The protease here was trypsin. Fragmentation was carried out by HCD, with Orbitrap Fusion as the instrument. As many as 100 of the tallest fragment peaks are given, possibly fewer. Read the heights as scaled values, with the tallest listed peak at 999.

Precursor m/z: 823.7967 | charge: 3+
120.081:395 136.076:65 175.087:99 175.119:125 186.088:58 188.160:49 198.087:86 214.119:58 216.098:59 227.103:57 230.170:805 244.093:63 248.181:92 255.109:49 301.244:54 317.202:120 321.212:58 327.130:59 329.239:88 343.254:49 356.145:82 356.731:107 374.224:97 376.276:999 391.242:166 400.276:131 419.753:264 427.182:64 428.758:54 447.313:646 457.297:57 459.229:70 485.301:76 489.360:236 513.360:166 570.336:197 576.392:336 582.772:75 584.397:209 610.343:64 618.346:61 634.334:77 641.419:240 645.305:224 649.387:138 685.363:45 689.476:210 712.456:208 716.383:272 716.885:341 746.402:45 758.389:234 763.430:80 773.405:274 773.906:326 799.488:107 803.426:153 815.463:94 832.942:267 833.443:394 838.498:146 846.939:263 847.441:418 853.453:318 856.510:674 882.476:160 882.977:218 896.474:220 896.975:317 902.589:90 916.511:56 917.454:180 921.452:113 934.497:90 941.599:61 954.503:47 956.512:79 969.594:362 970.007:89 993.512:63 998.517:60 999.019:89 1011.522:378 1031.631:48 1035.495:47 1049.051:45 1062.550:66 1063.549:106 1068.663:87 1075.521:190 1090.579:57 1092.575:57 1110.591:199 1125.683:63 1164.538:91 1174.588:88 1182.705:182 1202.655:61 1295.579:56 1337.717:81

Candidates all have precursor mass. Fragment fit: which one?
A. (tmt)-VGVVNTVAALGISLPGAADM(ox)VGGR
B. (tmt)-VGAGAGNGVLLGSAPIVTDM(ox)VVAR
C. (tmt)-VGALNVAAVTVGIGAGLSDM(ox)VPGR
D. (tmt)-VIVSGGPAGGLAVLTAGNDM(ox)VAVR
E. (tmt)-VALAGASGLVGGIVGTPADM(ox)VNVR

Chosen: E ((tmt)-VALAGASGLVGGIVGTPADM(ox)VNVR). Ion matches (b and y): 5 for A, 3 for B, 5 for C, 2 for D and 18 for E.

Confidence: very strong, 99%
Ion assignments: y1 175.119, internal-GAS-H2O 198.087, internal-VGG 214.119, internal-GAS 216.098, whole tag 230.170, a1 301.244, b1 329.239, b2 400.276, y8++ 459.229, b3 513.360, y5-CH4SO 570.336, b4 584.397, y5 634.334, b5 641.419, y6-CH4SO 685.363, b6 712.456, b7 799.488, b8-H2O 838.498, y8-CH4SO 853.453, b8 856.510, y8 917.454, y20-H2O++ 934.497, a9 941.599, y9-CH4SO 954.503, b9 969.594, y21-H2O++ 970.007, y10-CH4SO 1011.522, y23-NH3++ 1062.550, b10 1068.663, y10 1075.521, y11-CH4SO 1110.591, b11 1125.683, y11 1174.588, b12 1182.705, y14-CH4SO 1337.717